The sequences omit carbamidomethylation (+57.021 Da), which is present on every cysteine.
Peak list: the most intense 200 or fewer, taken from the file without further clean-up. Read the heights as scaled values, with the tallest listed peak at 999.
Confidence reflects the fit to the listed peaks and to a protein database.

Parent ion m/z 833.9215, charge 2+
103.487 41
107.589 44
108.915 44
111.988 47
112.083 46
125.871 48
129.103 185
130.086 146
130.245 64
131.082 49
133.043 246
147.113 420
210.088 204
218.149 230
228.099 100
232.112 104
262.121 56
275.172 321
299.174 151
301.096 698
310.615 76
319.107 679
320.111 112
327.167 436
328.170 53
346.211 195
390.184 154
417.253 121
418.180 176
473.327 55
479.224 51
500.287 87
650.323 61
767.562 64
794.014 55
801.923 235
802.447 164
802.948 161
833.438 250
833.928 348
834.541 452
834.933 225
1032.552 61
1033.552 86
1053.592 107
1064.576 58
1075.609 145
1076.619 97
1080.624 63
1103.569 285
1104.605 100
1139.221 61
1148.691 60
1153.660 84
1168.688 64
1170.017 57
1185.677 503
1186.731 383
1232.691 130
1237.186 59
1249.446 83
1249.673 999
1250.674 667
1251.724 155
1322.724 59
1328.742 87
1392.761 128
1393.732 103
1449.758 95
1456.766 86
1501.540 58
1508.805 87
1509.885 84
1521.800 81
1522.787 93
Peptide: ASCVPVYRAVM(+15.99)AAGAK - near certain
Modified residues: oxidation on M11
Precursor mass error: -2.8 ppm
Bond coverage: 7 of 15
Protein: Sarcosine dehydrogenase, mitochondrial (SARDH, Q9UL12)
Residues: 742-757
Protein's organism: Homo sapiens
Fragment assignments: 147.113 -> y1, 218.149 -> y2, 275.172 -> y3, 346.211 -> y4, 1249.673 -> y12, 319.107 -> b3, 418.180 -> b4, 1103.569 -> b10, 129.103 -> y1-H2O, 130.086 -> y1-NH3, 500.287 -> y6-CH4SO, 1185.677 -> y12-CH4SO, 301.096 -> b3-H2O, 131.082 -> a2, 801.923 -> prec-CH4SO 2+, 833.928 -> prec 2+, 133.043 -> immonium C(cam), 320.111 -> b3 13C, 1250.674 -> y12 13C

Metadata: The sample originates from Homo sapiens. Peptides were generated by digestion with trypsin. Peptide fragmentation: HCD.